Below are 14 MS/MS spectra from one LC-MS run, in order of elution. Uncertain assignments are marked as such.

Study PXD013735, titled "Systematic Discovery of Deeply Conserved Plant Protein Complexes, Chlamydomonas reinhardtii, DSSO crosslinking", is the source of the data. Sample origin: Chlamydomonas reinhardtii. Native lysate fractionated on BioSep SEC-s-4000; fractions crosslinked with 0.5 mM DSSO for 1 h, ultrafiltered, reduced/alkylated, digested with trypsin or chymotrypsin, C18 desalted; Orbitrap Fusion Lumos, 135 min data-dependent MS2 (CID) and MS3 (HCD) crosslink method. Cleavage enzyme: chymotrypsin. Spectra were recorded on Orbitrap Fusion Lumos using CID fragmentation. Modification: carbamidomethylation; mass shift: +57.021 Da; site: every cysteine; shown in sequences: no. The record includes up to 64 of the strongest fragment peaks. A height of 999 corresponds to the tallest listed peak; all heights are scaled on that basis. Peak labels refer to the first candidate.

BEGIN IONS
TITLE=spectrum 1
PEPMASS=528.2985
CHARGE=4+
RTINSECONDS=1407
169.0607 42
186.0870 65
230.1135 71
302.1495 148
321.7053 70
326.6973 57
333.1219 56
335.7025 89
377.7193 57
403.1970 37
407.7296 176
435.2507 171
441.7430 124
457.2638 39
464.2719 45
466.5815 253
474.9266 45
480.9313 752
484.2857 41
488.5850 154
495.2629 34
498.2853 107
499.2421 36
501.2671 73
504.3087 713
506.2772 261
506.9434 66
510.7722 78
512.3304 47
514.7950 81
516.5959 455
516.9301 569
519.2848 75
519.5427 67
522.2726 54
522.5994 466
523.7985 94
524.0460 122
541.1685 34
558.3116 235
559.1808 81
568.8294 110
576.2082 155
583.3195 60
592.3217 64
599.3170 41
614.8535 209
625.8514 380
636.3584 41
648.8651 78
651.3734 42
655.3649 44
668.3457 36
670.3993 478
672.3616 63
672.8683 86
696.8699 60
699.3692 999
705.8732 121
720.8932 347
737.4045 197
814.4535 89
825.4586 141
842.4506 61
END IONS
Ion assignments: y14+++ (480.9313) | b7 (670.3993) | y14++ (720.8932) | y10-NH3++ (506.2772) | y11++ (558.3116) | y12++ (614.8535) | y8++ (407.7296) | y17-H2O++ (825.4586) | b9++ (441.7430) | precursor-NH3++++ (524.0460) | b10++ (498.2853) | precursor-H2O++++ (523.7985) | b7++ (335.7025) | y8 (814.4535) | y13++ isotope (672.8683) | y10++ (514.7950) | b13++ (648.8651) | b12++ (592.3217) | y13++ (672.3616) | b12-H2O++ (583.3195) | b7-H2O++ (326.6973) | y9++ (464.2719) | b20+++ (655.3649) | y19+++ (651.3734)
Sequence: GTKRAGVPDLSTLPSNRAAAK
Confidence in the match: fairly high
Monoisotopic mass: 2109.1654 Da

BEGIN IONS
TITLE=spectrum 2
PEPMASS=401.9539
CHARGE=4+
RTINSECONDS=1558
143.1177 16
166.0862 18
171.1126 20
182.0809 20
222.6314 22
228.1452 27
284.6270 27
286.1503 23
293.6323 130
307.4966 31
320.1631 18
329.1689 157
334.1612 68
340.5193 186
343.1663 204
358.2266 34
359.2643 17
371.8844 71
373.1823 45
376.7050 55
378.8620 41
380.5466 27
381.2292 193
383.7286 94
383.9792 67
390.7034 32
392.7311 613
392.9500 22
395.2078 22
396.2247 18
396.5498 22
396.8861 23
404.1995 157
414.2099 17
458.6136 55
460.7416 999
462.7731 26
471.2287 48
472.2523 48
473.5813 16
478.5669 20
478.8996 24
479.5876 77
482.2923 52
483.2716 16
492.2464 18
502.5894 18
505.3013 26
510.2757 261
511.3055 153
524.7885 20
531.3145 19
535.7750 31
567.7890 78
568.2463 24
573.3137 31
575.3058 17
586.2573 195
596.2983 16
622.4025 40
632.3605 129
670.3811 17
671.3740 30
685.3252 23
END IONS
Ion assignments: y7++ (460.7416) | y8++ (510.2757) | b7++ (343.1663) | b6 (586.2573) | y8+++ (340.5193) | y6++ (404.1995) | b6++ (293.6323) | y9++ (567.7890) | b7-H2O++ (334.1612) | b5 (471.2287) | y9+++ (378.8620) | b8-H2O++ (390.7034) | y7+++ (307.4966) | b2 (228.1452) | b6-H2O++ (284.6270) | b6-H2O (568.2463) | int. RE (286.1503) | b7 (685.3252) | b4 (414.2099) | y10++ (596.2983)
Sequence: AREGGDVIRSACKW
Confidence in the match: fairly high
Monoisotopic mass: 1603.7889 Da | Protein match: Ribulose bisphosphate carboxylase large chain (rbcL, P00877) | Residues: 438-451

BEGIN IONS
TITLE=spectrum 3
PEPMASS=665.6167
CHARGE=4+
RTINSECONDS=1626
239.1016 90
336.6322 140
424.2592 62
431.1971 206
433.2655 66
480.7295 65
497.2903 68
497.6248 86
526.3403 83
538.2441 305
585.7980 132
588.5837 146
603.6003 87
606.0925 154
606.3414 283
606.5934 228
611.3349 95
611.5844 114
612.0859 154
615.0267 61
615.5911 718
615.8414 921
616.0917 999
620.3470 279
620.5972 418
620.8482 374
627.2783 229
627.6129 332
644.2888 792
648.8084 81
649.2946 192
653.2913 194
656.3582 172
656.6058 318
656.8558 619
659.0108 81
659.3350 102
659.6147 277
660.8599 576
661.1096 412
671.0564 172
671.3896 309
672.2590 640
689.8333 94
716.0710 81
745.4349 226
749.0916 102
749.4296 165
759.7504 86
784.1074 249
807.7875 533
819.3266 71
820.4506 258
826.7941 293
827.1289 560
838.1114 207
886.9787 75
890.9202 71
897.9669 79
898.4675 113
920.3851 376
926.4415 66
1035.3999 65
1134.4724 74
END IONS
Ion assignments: b28+++ isotope (827.1289) | b27+++ (807.7875) | precursor-H2O++++ (661.1096) | b21+++ isotope (671.3896) | b28+++ (826.7941) | b6-H2O (606.3414) | b26+++ (784.1074) | b15++ (745.4349) | y8 (649.2946) | b21+++ (671.0564) | y14++ (585.7980) | y21++ isotope (898.4675) | y2 (239.1016) | b15+++ isotope (497.6248) | y21++ (897.9669) | b15+++ (497.2903) | b8++ (433.2655) | b8-H2O++ (424.2592) | b19+++ (615.0267)
Sequence: RLAPADKLPSRAAAAPGKAPAPGGGAAGY
Confidence in the match: fairly high
Monoisotopic mass: 2658.4354 Da | Protein match: Uncharacterized protein (CHLRE_16g696000v5, A0A2K3CS95) | Residues: 1319-1347

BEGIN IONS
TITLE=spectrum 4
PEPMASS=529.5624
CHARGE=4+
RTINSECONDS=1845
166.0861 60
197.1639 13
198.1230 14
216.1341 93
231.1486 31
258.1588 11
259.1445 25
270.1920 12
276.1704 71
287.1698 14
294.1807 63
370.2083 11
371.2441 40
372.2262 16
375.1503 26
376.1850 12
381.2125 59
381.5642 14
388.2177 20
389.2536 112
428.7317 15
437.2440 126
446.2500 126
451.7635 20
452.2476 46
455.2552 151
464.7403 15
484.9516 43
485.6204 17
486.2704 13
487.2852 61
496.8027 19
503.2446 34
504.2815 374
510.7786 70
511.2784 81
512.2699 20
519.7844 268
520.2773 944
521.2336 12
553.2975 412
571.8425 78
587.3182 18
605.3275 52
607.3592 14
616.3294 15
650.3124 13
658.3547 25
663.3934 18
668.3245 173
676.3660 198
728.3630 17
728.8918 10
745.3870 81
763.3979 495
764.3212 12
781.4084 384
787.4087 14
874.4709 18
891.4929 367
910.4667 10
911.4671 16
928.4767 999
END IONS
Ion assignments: y11++ (571.8425) | b11++ (487.2852) | y15+++ (484.9516) | b10++ (451.7635) | b7 (663.3934) | y11+++ (381.5642) | y12++ (607.3592) | b2 (270.1920)
Sequence: RLPAPGAPAAAPPPAPAPARRL
Confidence in the match: low

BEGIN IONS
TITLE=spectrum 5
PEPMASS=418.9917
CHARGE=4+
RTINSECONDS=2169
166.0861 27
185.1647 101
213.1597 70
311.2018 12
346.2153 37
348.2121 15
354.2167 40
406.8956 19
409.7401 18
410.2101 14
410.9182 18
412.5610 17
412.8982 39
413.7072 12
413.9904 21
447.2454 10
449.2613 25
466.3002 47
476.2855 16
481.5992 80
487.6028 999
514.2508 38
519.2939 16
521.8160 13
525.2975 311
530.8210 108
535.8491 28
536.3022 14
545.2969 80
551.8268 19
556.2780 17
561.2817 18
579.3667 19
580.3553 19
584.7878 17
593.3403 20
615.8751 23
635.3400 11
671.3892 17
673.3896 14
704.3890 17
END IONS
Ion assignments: y14+++ (487.6028) | y15+++ (525.2975) | y10++ (530.8210) | a2 (185.1647) | b2 (213.1597) | y9++ (466.3002) | y10+++ (354.2167) | b5 (514.2508) | y13+++ (449.2613) | y12++ (615.8751) | y11++ (580.3553) | y12+++ (410.9182) | y13++ (673.3896) | y10-H2O++ (521.8160) | y9+++ (311.2018)
Sequence: VLDDAVEGVKKTSKAL
Confidence in the match: fairly high
Monoisotopic mass: 1671.9407 Da | Protein match: Large ribosomal subunit protein uL4 C-terminal domain-containing protein (CHLRE_09g397697v5, A8J0I0) | Residues: 153-168

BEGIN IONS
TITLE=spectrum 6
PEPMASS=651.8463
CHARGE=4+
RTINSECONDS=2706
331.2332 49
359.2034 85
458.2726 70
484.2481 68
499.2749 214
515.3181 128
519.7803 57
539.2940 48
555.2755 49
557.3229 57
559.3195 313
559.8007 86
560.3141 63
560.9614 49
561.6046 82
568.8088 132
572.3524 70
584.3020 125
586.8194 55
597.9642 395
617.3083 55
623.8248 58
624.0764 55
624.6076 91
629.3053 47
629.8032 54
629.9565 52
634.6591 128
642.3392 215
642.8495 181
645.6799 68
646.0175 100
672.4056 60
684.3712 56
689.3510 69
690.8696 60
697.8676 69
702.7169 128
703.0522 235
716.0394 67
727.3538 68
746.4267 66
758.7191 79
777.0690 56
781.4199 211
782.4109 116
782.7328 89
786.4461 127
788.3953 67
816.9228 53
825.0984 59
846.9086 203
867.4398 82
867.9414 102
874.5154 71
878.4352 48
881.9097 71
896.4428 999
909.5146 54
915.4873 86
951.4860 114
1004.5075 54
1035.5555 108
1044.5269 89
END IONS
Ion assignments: y17+++ (634.6591) | y17++ (951.4860) | y15++ isotope (867.9414) | y15++ (867.4398) | b20+++ (758.7191) | y13++ (788.3953) | b22+++ (825.0984) | y14++ (816.9228) | y3 (331.2332)
Sequence: KLNIAYPATGCQKKLEVDDEAKL
Confidence in the match: fairly high
Monoisotopic mass: 2603.3629 Da | Protein match: 40S ribosomal protein S6 (CHLRE_09g400650v5, A8J1G8) | Residues: 2-24

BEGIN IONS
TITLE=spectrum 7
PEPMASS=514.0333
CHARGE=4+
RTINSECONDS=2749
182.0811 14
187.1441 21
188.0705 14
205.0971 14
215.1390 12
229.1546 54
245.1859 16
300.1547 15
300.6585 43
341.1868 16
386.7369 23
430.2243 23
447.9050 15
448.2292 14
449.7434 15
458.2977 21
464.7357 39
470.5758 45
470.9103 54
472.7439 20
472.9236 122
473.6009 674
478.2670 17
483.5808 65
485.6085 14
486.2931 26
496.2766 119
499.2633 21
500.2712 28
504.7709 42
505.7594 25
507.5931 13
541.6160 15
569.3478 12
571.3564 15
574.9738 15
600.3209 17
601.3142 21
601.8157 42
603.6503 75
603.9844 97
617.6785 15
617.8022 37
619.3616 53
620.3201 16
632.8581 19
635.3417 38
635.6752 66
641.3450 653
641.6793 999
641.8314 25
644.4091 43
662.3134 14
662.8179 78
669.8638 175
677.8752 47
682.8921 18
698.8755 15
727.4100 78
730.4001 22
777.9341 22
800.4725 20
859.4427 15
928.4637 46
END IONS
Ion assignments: b17+++ isotope (641.6793) | b17+++ (641.3450) | b16+++ isotope (603.9844) | y13++ (727.4100) | b16+++ (603.6503) | b12+++ isotope (470.9103) | y12++ (677.8752) | b12+++ (470.5758) | y6 (644.4091) | b5++ (300.6585) | y7++ (386.7369) | y14++ (777.9341) | b4 (499.2633) | b6-H2O++ (341.1868) | y2 (245.1859) | b14+++ (541.6160)
Sequence: DRQVTVDRPDVQGRVSIL
Confidence in the match: fairly high
Monoisotopic mass: 2052.1076 Da | Protein match: AAA+ ATPase domain-containing protein (CHLRE_12g485800v5, A8IL08) | Residues: 422-439

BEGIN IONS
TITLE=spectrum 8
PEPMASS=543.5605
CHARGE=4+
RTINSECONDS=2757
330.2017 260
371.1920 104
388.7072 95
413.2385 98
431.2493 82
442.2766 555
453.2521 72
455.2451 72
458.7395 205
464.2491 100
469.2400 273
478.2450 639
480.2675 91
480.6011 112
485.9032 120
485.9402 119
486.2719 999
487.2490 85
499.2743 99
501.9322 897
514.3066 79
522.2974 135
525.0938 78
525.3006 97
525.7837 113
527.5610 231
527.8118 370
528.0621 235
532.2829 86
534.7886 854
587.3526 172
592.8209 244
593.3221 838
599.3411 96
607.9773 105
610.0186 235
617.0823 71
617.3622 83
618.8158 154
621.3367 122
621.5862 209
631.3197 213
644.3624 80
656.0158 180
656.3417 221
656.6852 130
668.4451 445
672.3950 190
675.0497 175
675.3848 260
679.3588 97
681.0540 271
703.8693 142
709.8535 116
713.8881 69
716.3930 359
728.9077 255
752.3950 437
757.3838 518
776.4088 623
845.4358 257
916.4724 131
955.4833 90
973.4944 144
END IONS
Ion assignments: y4-H2O (486.2719) | y14+++ (501.9322) | b7 (668.4451) | y14++ (752.3950) | precursor-CH4SO++++ isotope (527.8118) | precursor-CH4SO++++ 2nd isotope (528.0621) | precursor-CH4SO++++ (527.5610) | y11++ (618.8158) | y13++ (703.8693) | y4-NH3 (487.2490) | y5 (617.3622) | b15++ (713.8881)
Sequence: GAIKKAVPGLSAM[+15.9949]ADKLSREL
Confidence in the match: fairly high
Monoisotopic mass: 2170.2144 Da | Protein match: Uncharacterized protein (CHLRE_09g415550v5, A8J4Z4) | Residues: 474-494

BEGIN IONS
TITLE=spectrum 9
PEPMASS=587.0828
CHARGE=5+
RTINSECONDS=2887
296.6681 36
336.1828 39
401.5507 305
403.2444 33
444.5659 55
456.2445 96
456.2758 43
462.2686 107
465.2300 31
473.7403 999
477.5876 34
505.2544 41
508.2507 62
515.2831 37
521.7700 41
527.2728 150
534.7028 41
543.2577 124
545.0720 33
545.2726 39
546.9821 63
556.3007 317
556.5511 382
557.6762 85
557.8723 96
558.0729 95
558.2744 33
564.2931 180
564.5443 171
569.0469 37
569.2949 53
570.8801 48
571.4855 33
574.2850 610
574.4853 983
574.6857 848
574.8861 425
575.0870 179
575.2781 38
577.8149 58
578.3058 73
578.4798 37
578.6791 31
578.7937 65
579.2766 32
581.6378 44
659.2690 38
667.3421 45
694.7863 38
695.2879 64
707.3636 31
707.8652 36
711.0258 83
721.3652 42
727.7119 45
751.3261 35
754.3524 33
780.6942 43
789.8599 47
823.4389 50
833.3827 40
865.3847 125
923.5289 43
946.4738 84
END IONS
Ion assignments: precursor-CH4SO^5 isotope (574.4853) | precursor-CH4SO^5 2nd isotope (574.6857) | precursor-CH4SO^5 (574.2850) | precursor-CH4SO^5 3rd isotope (574.8861) | b10+++ (401.5507) | y14++ (865.3847) | y11++ isotope (695.2879) | b11+++ (444.5659) | b20+++ (780.6942) | y14-CH4SO++ (833.3827) | b6++ (336.1828) | y11++ (694.7863) | y10++ (659.2690) | b13+++ (515.2831) | y4++ (296.6681) | y12++ (751.3261) | b12+++ (477.5876) | y18+++ (754.3524) | y5 (707.3636)
Sequence: TRAARDIRFDEVLASSCM[+15.9949]EDRNRF
Confidence in the match: fairly high
Monoisotopic mass: 2930.3876 Da | Protein match: Golgi apparatus protein 1 (CHLRE_01g005050v5, A8JFZ2) | Residues: 354-377

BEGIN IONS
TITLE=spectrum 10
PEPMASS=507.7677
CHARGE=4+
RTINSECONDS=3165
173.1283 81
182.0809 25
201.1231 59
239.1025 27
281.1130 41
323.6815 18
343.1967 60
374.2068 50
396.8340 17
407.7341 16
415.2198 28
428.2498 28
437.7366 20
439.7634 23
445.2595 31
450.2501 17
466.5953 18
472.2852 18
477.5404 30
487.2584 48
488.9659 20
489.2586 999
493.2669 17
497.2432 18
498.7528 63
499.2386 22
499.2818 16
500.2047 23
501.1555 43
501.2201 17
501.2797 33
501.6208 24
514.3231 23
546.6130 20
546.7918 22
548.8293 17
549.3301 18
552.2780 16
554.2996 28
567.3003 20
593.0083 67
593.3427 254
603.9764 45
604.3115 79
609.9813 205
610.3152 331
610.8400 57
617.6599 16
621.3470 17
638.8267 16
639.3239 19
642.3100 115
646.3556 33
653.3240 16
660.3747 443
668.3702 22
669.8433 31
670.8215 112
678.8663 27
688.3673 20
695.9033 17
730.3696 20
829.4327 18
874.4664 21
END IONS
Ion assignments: y15+++ isotope (610.3152) | y15+++ (609.9813) | a2 (173.1283) | b2 (201.1231) | y1 (182.0809) | b12++ (688.3673) | y5 (653.3240) | y4 (552.2780)
Sequence: SLEKPIGDM[+15.9949]KFITDVRY
Confidence in the match: fairly high
Monoisotopic mass: 2027.0398 Da

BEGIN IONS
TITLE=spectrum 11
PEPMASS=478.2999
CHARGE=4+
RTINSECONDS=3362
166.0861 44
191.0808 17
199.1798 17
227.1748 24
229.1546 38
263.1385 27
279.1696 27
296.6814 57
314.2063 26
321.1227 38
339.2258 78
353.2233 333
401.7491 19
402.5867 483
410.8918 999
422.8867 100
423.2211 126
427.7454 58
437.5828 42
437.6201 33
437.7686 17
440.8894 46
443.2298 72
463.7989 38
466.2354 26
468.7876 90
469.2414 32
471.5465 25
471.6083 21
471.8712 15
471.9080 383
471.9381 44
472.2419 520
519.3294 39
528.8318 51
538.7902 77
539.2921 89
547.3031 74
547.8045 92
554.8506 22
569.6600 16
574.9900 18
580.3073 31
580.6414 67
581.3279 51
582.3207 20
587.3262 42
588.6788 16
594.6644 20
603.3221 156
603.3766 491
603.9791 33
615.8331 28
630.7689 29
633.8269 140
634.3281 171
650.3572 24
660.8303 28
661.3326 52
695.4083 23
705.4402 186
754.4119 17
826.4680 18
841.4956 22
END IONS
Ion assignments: y12++ (603.3766) | y12+++ (402.5867) | b7++ (353.2233) | b7 (705.4402) | b6++ (296.6814) | y10++ (519.3294) | y2-H2O (227.1748) | y11++ (554.8506) | b8++ (401.7491)
Sequence: GIRPAPLPAAAAAVRPRLL
Confidence in the match: low

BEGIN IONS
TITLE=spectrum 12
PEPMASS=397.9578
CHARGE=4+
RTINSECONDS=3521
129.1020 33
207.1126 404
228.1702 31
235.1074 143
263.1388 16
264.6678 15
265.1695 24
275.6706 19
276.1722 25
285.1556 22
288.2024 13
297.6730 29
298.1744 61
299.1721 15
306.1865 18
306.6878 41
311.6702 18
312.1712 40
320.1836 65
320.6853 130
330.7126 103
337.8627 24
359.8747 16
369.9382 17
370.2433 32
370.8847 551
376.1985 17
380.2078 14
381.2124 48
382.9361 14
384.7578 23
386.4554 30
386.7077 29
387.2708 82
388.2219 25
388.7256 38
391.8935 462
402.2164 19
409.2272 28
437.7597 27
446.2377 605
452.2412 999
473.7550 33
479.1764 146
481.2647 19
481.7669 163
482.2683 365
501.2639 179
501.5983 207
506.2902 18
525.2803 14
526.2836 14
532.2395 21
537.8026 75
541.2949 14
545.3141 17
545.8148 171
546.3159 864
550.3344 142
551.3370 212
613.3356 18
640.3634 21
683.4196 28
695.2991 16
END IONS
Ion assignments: y11+++ (452.2412) | y9+++ (370.8847) | a2 (207.1126) | y12+++ isotope (501.5983) | y12+++ (501.2639) | b4 (479.1764) | b2 (235.1074) | y5++ (330.7126) | y10+++ (409.2272) | y7++ (437.7597) | y6++ (388.2219) | y8+++ (337.8627) | y10++ (613.3356) | y8++ (506.2902) | y12++++ (376.1985) | y2 (288.2024)
Sequence: SFEDVHVDFPKRL
Confidence in the match: high
Monoisotopic mass: 1587.8045 Da | Protein match: Putative NADH:ubiquinone oxidoreductase 39 kDa subunit (CHLRE_10g434450v5, Q6V506) | Residues: 141-153

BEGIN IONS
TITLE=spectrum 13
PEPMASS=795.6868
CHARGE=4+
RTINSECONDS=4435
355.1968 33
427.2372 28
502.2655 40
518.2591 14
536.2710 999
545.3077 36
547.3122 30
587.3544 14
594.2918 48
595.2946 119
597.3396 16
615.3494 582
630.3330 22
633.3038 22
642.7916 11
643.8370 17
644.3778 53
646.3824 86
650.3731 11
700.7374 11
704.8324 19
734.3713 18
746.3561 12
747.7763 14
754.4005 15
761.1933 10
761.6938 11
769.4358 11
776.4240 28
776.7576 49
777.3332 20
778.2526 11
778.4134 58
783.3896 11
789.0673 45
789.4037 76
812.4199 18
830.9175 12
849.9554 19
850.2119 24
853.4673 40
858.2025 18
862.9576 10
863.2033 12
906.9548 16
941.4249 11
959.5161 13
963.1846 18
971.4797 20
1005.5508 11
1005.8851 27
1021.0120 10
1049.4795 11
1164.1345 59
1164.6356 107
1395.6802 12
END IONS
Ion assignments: y22++ isotope (1164.6356) | y22++ (1164.1345) | y22+++ isotope (776.7576) | b8 (853.4673) | y22+++ (776.4240) | b8++ (427.2372) | b29+++ isotope (1005.8851) | y12-NH3++ (633.3038) | b7 (754.4005) | y27+++ (959.5161) | y9 (941.4249) | b29+++ (1005.5508)
Sequence: FGVKANHVPVIAQLRPGIVELSSGADTEKF
Confidence in the match: low

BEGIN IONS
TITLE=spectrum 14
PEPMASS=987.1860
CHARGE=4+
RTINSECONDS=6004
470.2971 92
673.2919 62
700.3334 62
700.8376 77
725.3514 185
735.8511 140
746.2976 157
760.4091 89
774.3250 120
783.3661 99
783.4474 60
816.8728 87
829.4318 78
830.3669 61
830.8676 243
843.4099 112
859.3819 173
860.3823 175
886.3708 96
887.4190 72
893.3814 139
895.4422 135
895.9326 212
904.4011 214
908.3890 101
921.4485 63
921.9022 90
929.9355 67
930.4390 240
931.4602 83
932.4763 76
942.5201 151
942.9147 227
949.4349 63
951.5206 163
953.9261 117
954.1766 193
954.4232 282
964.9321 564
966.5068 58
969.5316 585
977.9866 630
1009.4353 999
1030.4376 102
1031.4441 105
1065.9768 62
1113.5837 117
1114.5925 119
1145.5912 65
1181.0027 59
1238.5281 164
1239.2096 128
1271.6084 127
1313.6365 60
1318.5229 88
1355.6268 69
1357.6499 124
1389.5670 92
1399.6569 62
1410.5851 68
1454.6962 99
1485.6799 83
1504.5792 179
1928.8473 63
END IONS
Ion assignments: y19++ (1009.4353) | y23++ (1238.5281) | b12 (1271.6084) | b8 (843.4099) | b19 (1928.8473) | y20++ (1065.9768) | b14 (1399.6569) | y22++ (1181.0027)
Sequence: GLSIDEEVEEGLGAADDDLPPLEEDAAAGEGSRM[+15.9949]EEVD
Confidence in the match: low